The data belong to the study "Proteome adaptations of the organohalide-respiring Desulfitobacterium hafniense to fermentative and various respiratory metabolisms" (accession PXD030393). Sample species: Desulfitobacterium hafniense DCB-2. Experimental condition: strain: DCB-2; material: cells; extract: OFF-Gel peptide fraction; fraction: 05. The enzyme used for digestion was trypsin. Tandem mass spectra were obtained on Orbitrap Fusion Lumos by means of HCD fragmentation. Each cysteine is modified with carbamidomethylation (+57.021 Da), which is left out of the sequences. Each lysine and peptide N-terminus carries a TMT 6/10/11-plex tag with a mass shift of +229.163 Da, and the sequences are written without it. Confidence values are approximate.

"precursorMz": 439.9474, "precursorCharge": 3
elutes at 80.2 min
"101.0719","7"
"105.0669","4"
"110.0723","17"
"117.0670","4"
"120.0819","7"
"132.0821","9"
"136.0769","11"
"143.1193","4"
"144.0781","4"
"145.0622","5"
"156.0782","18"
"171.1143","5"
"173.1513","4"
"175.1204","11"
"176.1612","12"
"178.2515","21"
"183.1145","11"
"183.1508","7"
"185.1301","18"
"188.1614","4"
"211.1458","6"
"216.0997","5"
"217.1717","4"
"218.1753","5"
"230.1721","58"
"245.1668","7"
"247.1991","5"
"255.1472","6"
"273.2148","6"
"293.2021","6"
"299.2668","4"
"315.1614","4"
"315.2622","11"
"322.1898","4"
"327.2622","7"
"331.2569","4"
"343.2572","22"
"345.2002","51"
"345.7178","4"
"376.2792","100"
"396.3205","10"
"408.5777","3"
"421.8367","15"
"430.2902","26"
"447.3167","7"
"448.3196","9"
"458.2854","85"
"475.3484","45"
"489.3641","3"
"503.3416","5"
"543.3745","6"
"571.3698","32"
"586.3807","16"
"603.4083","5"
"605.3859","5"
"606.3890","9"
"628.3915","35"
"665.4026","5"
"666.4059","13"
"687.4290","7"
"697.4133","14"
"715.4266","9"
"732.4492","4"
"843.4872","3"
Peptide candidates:
#1 DLLGSQVK [confident, 99%]
Bond coverage: 7 of 7; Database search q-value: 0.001; Source protein: Ribonucleoside-diphosphate reductase (Dhaf_0267, B8G0R6); Protein positions: 302-309; Order not fixed by the main ion series: none
Fragment assignments: 376.28 y1; 458.29 b2; 230.17 intact tag; 345.20 b1; 475.35 y2; 628.39 b4; 571.37 b3; 430.29 a2; 586.38 y3-NH3; 697.41 b5-H2O; 715.43 b5; 101.07 imm Q; 687.43 a5; 543.37 a3; 145.06 internal GS; 216.10 internal SQ; 171.11 internal LG; 603.41 y3; 143.12 internal LG-CO; 117.07 internal GS-CO; 843.49 b6